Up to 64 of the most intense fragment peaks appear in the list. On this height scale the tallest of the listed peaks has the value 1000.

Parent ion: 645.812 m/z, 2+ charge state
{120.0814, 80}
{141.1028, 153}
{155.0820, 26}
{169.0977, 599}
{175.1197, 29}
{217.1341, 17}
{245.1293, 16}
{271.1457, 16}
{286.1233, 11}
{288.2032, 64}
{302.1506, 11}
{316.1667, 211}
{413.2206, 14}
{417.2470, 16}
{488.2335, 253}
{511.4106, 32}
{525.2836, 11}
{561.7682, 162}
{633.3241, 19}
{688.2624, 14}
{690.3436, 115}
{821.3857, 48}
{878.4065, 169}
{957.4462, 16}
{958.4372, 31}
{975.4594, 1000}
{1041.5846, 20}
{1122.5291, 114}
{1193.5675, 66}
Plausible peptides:
1. PAFPGMGSEELR: 99%
Modifications: none | Formula: C56H87N15O18S | Explained intensity: 97% | From protein: Baculoviral IAP repeat-containing protein 7 (BIRC7, Q96CA5) | Residues: 79-90 | Protein's organism: Homo sapiens | Observed mass: 1289.609 Da | Stretches of unproven order: S8-E9
What each peak is:
{120.0814, 80} imm(F)
{141.1028, 153} a2
{155.0820, 26} int(PG)
{169.0977, 599} b2
{175.1197, 29} y1
{217.1341, 17} int(FP-28)
{245.1293, 16} int(FP)
{271.1457, 16} none
{286.1233, 11} int(PGM)
{288.2032, 64} y2
{302.1506, 11} int(FPG)
{316.1667, 211} b3
{413.2206, 14} b4
{417.2470, 16} y3
{488.2335, 253} y9^2
{511.4106, 32} none
{525.2836, 11} none
{561.7682, 162} y10^2
{633.3241, 19} y5
{688.2624, 14} none
{690.3436, 115} y6
{821.3857, 48} y7
{878.4065, 169} y8
{957.4462, 16} y9-18
{958.4372, 31} y9-17
{975.4594, 1000} y9
{1041.5846, 20} none
{1122.5291, 114} y10
{1193.5675, 66} y11

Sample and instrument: Sample species: Homo sapiens. Fragmentation by HCD.